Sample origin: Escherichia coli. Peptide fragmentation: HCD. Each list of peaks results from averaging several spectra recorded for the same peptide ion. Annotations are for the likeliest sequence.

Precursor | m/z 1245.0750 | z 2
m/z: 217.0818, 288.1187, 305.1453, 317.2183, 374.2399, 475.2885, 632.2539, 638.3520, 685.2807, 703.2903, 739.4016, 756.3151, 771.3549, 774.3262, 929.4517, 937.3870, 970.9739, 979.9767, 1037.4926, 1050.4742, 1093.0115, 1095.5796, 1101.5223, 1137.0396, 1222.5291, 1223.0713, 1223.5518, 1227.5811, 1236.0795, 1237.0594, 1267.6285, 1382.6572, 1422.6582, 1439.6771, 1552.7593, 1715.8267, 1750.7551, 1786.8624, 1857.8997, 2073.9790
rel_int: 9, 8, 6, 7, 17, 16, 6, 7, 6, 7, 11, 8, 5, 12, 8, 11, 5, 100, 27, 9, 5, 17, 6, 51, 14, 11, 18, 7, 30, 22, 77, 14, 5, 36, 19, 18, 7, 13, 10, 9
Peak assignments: 217.0818 -> b2; 288.1187 -> b3; 317.2183 -> y3; 374.2399 -> y4; 475.2885 -> y5; 632.2539 -> b6; 638.3520 -> y6; 685.2807 -> b7-H2O; 703.2903 -> b7; 739.4016 -> y7; 756.3151 -> b8-H2O; 774.3262 -> b8; 929.4517 -> y18^2; 937.3870 -> b9; 970.9739 -> y19-H2O^2; 979.9767 -> y19^2; 1037.4926 -> y20^2; 1050.4742 -> b10; 1093.0115 -> y21-NH3^2; 1095.5796 -> y10; 1101.5223 -> y21^2; 1137.0396 -> y22^2; 1222.5291 -> b12; 1223.5518 -> b12 M+1; 1236.0795 -> precursor-H2O^2; 1267.6285 -> y12; 1382.6572 -> y13; 1422.6582 -> y14-NH3; 1439.6771 -> y14; 1552.7593 -> y15; 1715.8267 -> y16; 1750.7551 -> b17; 1786.8624 -> y17; 1857.8997 -> y18; 2073.9790 -> y20
Proposed peptides:
* TDAQN[Deamidated]TAAYIGN[Deamidated]GDRAETYTGGLK: 0.99
Modified residues: deamidation on N5 and deamidation on N12
Calculated monoisotopic mass: 2488.1354 Da
Explained intensity: 92%
Bond coverage: 17 of 23
Protein's organism: Escherichia coli
Residues the ladder does not order: T1-D2, G13-D14, R15-E17, G22-K24